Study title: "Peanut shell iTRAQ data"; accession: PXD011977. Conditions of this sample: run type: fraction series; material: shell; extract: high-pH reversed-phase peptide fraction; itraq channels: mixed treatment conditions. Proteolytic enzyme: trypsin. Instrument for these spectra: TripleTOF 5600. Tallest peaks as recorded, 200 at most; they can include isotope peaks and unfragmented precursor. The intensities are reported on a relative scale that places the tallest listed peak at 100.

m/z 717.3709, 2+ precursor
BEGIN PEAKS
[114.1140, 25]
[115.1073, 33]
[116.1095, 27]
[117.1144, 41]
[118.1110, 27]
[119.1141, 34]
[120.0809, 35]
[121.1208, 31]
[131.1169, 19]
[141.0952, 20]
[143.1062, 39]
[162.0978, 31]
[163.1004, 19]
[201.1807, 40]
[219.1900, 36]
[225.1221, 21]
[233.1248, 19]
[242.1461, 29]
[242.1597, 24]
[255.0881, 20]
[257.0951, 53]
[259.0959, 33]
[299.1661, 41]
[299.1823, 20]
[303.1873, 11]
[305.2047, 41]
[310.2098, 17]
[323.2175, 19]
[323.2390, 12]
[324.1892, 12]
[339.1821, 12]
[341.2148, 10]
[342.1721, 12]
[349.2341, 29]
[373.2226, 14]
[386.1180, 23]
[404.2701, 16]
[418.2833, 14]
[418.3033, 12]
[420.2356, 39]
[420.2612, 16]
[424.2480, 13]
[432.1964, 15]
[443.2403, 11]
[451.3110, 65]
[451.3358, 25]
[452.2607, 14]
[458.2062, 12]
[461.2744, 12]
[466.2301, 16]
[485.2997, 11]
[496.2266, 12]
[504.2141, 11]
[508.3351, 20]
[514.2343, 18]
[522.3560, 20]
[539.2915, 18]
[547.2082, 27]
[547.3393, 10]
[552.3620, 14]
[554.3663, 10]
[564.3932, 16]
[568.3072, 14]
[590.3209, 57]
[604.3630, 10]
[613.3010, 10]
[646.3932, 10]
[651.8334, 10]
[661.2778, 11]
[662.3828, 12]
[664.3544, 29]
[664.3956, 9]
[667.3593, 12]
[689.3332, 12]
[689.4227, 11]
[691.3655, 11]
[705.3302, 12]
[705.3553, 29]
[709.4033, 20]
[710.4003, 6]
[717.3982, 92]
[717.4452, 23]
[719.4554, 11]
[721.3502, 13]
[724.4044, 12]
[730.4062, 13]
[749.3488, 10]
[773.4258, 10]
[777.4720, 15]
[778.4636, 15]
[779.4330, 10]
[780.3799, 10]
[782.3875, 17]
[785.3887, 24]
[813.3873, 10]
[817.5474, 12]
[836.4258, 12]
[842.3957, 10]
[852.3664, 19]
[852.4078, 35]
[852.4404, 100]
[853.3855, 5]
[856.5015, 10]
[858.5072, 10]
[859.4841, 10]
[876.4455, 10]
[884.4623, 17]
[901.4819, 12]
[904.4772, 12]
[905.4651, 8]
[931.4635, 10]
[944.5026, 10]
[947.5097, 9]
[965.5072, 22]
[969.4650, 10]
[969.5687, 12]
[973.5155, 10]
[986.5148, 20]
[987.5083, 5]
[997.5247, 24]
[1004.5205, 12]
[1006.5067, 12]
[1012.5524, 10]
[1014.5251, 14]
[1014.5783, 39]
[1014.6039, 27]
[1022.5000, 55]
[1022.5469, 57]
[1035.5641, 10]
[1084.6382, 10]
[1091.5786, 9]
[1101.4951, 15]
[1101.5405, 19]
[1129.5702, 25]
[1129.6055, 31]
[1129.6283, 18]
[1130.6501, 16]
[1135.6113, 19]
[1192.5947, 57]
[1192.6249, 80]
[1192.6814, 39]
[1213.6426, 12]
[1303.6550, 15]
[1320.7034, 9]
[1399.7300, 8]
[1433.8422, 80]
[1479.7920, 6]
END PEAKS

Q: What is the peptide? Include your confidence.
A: LQGLGIFDSTNLR
ID confidence: almost certain

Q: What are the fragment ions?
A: y5 = 590.32, y6 = 705.36, y7 = 852.41, y8 = 965.51, y9 = 1022.55, y10 = 1135.61, y10²⁺ = 568.31, y11 = 1192.62, y12 = 1320.70, b2 = 242.15, b3 = 299.17, b9 = 931.46, y4-H2O = 485.30, y8-H2O = 947.51, y9-H2O = 1004.52, y12-NH3 = 1303.66, y12-H2O²⁺ = 651.83, b2-NH3 = 225.12, b5-NH3 = 452.26, b10-H2O = 1014.53, b11-NH3 = 1129.57, parent²⁺ = 717.40, int. GLGI = 341.21, reporter ion = 114.11, reporter ion = 115.11, reporter ion = 116.11, reporter ion = 117.11, reporter ion = 118.11, reporter ion = 119.11, reporter ion = 121.12

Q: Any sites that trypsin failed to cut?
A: No missed sites.